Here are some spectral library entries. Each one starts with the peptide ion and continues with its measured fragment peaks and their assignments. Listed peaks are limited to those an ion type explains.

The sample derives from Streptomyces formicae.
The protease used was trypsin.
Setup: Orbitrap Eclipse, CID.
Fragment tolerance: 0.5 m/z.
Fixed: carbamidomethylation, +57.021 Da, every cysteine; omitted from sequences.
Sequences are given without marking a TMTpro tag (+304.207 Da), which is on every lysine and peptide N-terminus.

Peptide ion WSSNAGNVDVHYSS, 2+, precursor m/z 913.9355
475.2: 4 "y4-H2O",
491.3: 6 "b1",
493.2: 15 "y4",
494.2: 5 "y4 iso1",
578.4: 2 "b2",
592.3: 7 "y5",
707.3: 4 "y6",
708.4: 2 "y6 iso1",
736.8: 100 "b11(2+)",
817.9: 9 "b12(2+)",
850.4: 7 "b5",
879.5: 9 "a6",
1021.5: 4 "b7",
1120.6: 9 "b8",
1235.7: 27 "b9",
1317.7: 2 "b10-NH3",
1318.7: 4 "y13-H2O",
1334.7: 26 "b10",
1336.6: 9 "y13",
1337.6: 6 "y13 iso1"
Conf.: firm, 99%

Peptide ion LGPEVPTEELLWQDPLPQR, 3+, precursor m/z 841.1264
400.2: 63 "y3",
401.2: 14 "y3 iso1",
418.3: 14 "b1",
610.4: 63 "y5",
611.4: 25 "y5 iso1",
628.8: 44 "b9(2+)",
683.3: 11 "b4-H2O",
685.4: 87 "b10(2+)",
701.5: 7 "b4",
725.4: 99 "y6",
726.4: 56 "y6 iso1",
741.9: 68 "b11(2+)",
800.5: 100 "b5",
801.5: 41 "b5 iso1",
853.5: 36 "y7",
861.4: 6 "y14(2+)",
956.4: 14 "b14(2+)",
1005.3: 40 "b15(2+)",
1022.5: 7 "y8-NH3",
1039.6: 65 "y8",
1040.5: 46 "y8 iso1",
1062.1: 22 "b16(2+)",
1152.6: 8 "y9",
1256.7: 10 "b9",
1369.7: 14 "b10",
1370.8: 12 "b10 iso1",
1482.8: 21 "b11"
Conf.: firm, 99%

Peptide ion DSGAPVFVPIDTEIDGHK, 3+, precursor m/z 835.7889
451.3: 85 "y1",
452.3: 10 "y1 iso1",
588.4: 11 "y2",
635.4: 44 "b4",
645.4: 20 "y3",
714.9: 78 "y10(2+)",
760.5: 24 "y4",
936.1: 11 "y14(2+)",
978.6: 46 "b7",
1002.7: 11 "y6",
1077.6: 100 "b8",
1078.6: 23 "b8 iso1",
1428.7: 52 "y10",
1429.8: 29 "y10 iso1"
Conf.: firm, 99%

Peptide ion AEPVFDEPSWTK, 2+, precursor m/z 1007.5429
376.3: 13 "b1",
451.3: 22 "y1",
505.3: 49 "b2",
552.4: 19 "y2",
673.5: 9 "a4",
701.4: 23 "b4",
738.5: 11 "y3",
848.5: 20 "b5",
922.6: 87 "y5",
923.5: 18 "y5 iso1",
963.6: 92 "b6",
964.6: 13 "b6 iso1",
1033.6: 27 "y6-H2O",
1051.6: 63 "y6",
1052.6: 12 "y6 iso1",
1092.6: 67 "b7",
1093.6: 12 "b7 iso1",
1166.6: 25 "y7",
1276.7: 11 "b9",
1313.7: 35 "y8",
1462.8: 11 "b10",
1509.8: 100 "y10",
1510.8: 16 "y10 iso1",
1545.8: 7 "b11-H2O",
1563.8: 14 "b11",
1638.8: 19 "y11"
Conf.: firm, 99%